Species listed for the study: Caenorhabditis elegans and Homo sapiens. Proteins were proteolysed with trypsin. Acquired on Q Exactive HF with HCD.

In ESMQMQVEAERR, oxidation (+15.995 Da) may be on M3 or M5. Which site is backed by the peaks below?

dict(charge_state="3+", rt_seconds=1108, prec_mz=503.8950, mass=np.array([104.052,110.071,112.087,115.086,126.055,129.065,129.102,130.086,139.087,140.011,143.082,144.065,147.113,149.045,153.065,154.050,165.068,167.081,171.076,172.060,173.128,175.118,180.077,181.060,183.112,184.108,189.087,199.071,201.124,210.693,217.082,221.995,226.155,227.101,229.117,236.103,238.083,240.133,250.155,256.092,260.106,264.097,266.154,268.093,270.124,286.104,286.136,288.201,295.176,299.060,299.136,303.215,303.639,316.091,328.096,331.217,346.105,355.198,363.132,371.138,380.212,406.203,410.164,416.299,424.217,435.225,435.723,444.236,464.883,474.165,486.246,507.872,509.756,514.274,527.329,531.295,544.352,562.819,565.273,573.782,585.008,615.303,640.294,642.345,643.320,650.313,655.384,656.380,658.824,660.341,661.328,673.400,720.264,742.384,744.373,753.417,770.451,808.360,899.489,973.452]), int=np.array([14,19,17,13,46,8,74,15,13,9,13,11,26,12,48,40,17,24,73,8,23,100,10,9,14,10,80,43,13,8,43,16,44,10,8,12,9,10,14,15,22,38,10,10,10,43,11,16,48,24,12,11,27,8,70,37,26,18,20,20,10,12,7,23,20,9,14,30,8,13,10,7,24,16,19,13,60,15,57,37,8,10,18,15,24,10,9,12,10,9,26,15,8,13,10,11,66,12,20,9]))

M3 bears the modification, and the peptide is ESM(+15.99)QMQVEAERR. y8++ at 509.756 and y9++ at 573.782 will fit M3 but will not fit M5.

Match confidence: 99%
Fragment annotation: 175.118 y1+, 331.217 y2+, 531.295 y4+, 266.154 y4++, 660.341 y5+, 380.212 y6++, 444.236 y7++, 509.756 y8++, 573.782 y9++, 217.082 b2+, 514.274 y4-NH3+, 643.320 y5-NH3+, 742.384 y6-NH3+, 435.225 y7-H2O++, 435.723 y7-NH3++, 565.273 y9-NH3++, 199.071 b2-H2O+, 346.105 b3-H2O+, 474.165 b4-H2O+, 189.087 a2+, 363.132 internal-SM(+15.99)Q, 104.052 imm(M), 112.087 imm(R-NH3)